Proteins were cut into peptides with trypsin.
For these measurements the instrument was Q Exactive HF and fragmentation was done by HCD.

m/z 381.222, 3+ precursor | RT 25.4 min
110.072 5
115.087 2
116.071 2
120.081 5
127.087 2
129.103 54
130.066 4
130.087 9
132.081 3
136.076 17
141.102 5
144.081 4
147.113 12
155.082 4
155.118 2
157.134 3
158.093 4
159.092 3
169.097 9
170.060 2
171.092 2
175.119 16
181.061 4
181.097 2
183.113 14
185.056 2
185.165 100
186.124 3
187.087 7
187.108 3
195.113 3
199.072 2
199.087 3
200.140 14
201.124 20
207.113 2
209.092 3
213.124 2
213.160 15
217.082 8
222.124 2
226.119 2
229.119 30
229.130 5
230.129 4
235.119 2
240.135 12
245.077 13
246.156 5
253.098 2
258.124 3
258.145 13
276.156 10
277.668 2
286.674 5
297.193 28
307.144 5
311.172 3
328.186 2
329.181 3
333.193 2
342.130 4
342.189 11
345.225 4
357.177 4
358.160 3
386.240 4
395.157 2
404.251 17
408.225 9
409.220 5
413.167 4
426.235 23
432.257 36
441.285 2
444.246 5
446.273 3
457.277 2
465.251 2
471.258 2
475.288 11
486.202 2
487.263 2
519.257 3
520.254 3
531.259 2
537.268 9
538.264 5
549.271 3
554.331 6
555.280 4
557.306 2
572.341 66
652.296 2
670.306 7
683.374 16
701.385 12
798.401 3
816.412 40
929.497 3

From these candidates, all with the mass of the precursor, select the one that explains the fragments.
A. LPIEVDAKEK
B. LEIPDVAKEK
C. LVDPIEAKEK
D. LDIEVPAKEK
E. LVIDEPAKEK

LVIDEPAKEK, choice E.

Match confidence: 0.99
Fragment assignments: y1-H2O = 129.103 | y1-NH3 = 130.087 | int. PA-CO = 141.102 | y1 = 147.113 | int. PA = 169.097 | a2 = 185.165 | int. AK = 200.140 | int. ID-CO = 201.124 | b2 = 213.160 | int. DE-CO = 217.082 | int. ID = 229.119 | int. DE = 245.077 | y2-H2O = 258.145 | y2 = 276.156 | y5-H2O++ = 277.668 | y5++ = 286.674 | int. PAK = 297.193 | int. AKE-H2O = 311.172 | int. VID = 328.186 | int. AKE = 329.181 | int. DEP = 342.130 | y6-H2O++ = 342.189 | int. IDE = 358.160 | y3-H2O = 386.240 | y3 = 404.251 | int. DEPA = 413.167 | int. EPAK = 426.235 | y4-H2O = 457.277 | y8++ = 465.251 | y4 = 475.288 | y5-H2O = 554.331 | y5 = 572.341 | y6-H2O = 683.374 | y6 = 701.385 | y7-H2O = 798.401 | y7 = 816.412 | y8 = 929.497